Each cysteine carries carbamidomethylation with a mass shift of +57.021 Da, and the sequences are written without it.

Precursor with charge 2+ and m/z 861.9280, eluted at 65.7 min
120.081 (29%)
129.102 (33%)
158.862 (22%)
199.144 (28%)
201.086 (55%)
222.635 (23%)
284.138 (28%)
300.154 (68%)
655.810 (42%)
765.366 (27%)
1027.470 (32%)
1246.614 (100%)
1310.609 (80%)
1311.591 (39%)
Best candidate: EAVIPWYVM[Oxidation]TSGPTR (fairly confident, 90%)
Elemental formula: C78H119N19O23S
Calculated monoisotopic mass: 1721.8447 Da
Protein match: UDP-N-acetylglucosamine diphosphorylase (ASPBRDRAFT_48891, A0A1L9U4I9)
Observed mass: 1721.841 Da
Stretches of unproven order: E1-A2, P5-W6, Y7-V8, M9-R15
Fragment assignments: [(201.086, "b2+"), (284.138, "int. PW"), (300.154, "b3+"), (655.810, "y11++"), (765.366, "y7+"), (1027.470, "y9+"), (1246.614, "y11-CH4SO+"), (1310.609, "y11+")]

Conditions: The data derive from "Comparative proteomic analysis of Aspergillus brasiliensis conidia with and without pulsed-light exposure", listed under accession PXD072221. Origin (species): Aspergillus brasiliensis CBS 101740. Conditions of this sample: strain: CBS 101740; material: conidia; treatment: pulsed light; dose: 1.24 J/cm2. Cleaved with trypsin. The mass spectrometer used for acquisition was Q Exactive HF.